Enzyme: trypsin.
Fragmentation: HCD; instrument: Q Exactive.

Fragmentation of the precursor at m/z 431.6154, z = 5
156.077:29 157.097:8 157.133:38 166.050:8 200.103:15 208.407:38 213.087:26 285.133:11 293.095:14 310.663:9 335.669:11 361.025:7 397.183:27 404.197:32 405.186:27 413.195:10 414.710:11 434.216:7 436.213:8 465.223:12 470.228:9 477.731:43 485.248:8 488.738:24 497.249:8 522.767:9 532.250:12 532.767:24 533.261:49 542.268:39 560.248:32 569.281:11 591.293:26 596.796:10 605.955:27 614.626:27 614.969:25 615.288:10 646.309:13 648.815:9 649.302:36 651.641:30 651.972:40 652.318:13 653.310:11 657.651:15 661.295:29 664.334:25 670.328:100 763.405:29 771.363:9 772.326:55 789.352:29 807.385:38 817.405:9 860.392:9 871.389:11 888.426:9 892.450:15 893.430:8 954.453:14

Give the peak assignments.
670.328,y5
477.731,y7^2+
542.268,y4
807.385,y6
157.133,a2
404.197,y6^2+
156.077,y1
614.626,y14^3+
591.293,y9^2+
954.453,y7
652.318,y5-18
532.250,RYPD internal
465.223,y11^3+
335.669,y5^2+
413.195,QFH internal
648.815,y10^2+
485.248,AQER internal

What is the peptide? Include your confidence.
LAQERYPDVQFHQTREH
Confidence in the match: almost certain, 99%

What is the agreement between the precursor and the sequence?
theoretical_mz=431.6153; error=+0.2 ppm.

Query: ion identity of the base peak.
The signal at m/z 670.328 corresponds to y5, namely the last 5 residues (QTREH), charge 1+.

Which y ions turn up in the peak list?
y1, y4, y5, y6, y7, y9, y10, y11 and y14.